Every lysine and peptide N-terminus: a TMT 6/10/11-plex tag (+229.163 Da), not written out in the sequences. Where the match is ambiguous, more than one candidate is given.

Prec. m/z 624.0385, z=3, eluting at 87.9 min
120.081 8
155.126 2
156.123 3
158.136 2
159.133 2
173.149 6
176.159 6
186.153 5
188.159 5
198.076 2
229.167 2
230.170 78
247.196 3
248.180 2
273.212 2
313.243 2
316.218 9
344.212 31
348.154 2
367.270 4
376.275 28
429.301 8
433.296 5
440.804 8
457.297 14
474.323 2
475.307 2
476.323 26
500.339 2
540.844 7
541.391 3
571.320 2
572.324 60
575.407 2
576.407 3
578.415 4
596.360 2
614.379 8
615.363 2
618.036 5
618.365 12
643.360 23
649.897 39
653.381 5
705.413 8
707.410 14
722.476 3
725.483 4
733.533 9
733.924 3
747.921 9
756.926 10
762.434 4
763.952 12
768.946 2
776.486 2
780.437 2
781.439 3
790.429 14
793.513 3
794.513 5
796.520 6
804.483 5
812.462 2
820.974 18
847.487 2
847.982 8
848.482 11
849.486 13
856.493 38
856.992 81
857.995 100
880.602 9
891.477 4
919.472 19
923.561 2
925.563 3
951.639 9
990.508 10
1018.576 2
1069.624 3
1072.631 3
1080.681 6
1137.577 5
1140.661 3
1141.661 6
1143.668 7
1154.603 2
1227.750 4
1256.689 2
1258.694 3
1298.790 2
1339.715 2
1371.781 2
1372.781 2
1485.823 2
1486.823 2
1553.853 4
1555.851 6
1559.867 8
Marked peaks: 120.081 -> imm. F, 230.170 -> tag ion, 316.218 -> a1, 344.212 -> b1, 348.154 -> internal-AFE, 367.270 -> y2²⁺, 376.275 -> y1, 429.301 -> a2, 440.804 -> y3²⁺, 457.297 -> b2, 476.323 -> y4²⁺, 540.844 -> y5²⁺, 572.324 -> b3, 614.379 -> y6²⁺, 615.363 -> a4, 618.036 -> precursor-H2O³⁺, 618.365 -> precursor-NH3³⁺, 643.360 -> b4, 649.897 -> y7²⁺, 705.413 -> internal-EAFK, 707.410 -> y8²⁺, 733.533 -> y2, 747.921 -> b9²⁺, 762.434 -> a5, 763.952 -> y9²⁺, 790.429 -> b5, 880.602 -> y3, 891.477 -> a6, 919.472 -> b6, 951.639 -> y4, 990.508 -> b7, 1080.681 -> y5, 1137.577 -> b8, 1227.750 -> y6, 1298.790 -> y7
Likeliest peptide: NLDAFEAFKK - confident, 99%
Modifications: only the fixed ones
Monoisotopic mass: 1869.0969 Da
Precursor error: -1.7 ppm
Explained intensity: 53%
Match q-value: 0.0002
Taxon: Drosophila melanogaster
Precursor neutral mass: 1869.094 Da
Order not shown by the fragments: none

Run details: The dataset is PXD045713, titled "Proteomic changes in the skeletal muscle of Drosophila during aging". The origin of the sample is Drosophila melanogaster. Recorded for this sample: run type: fraction series; strain: w1118; material: thorax (skeletal muscle), male; mixed conditions: age 1 week and 8 weeks; fraction: 5. Proteins were subjected to digestion with trypsin. Run on Orbitrap Fusion, fragmented with HCD.